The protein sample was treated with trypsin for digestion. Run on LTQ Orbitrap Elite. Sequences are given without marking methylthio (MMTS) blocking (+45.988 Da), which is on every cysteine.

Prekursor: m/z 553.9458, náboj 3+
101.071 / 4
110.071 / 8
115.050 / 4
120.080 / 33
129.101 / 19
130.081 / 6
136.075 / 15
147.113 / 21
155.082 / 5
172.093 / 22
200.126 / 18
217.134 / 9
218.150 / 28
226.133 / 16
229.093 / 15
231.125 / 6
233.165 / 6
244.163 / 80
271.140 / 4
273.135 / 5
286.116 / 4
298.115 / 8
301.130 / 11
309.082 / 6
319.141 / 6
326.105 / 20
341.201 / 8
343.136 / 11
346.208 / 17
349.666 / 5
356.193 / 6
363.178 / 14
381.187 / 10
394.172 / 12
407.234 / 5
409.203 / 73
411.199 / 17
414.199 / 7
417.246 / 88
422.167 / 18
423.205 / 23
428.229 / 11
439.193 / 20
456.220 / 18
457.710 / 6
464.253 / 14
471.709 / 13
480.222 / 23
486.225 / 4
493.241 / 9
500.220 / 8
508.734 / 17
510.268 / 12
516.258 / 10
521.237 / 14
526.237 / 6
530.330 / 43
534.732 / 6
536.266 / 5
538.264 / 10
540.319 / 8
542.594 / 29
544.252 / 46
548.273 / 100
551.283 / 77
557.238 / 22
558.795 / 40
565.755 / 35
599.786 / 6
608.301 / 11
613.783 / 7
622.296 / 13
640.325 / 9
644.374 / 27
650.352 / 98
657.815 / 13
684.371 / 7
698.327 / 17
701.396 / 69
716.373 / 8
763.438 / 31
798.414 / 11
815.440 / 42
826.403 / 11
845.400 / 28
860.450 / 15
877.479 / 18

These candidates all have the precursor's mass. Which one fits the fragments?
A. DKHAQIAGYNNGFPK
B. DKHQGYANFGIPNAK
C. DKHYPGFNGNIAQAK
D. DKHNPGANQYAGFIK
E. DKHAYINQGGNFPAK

DKHYPGFNGNIAQAK, option C.

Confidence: confident, 99%
Marked peaks: 147.11 y1; 218.15 y2; 346.21 y3; 417.25 y4; 530.33 y5; 644.37 y6; 701.40 y7; 815.44 y8; 510.27 y10++; 558.80 y11++; 640.33 y12++; 381.19 b3; 544.25 b4; 698.33 b6; 349.67 b6++; 845.40 b7; 423.21 b7++; 480.22 b8++; 508.73 b9++; 565.76 b10++; 622.30 b11++; 657.82 b12++; 129.10 y1-H2O; 684.37 y7-NH3; 798.41 y8-NH3; 363.18 b3-H2O; 526.24 b4-H2O; 414.20 b7-H2O++; 471.71 b8-NH3++; 500.22 b9-NH3++; 557.24 b10-NH3++; 613.78 b11-NH3++; 516.26 a4; 548.27 prec-NH3+++; 155.08 internal PG; 271.14 internal AQA; 273.14 internal HY-CO; 286.12 internal NGN; 301.13 internal HY; 319.14 internal GFN; 356.19 internal GNIA; 101.07 immonium Q; 110.07 immonium H; 120.08 immonium F; 136.08 immonium Y
Likely co-fragmented peptide: GGNNLVSGYPK [z=2] - 115.05 b2; 229.09 b3; 343.14 b4; 456.22 b5; 464.25 y4; 551.28 y5; 650.35 y6; 763.44 y7; 877.48 y8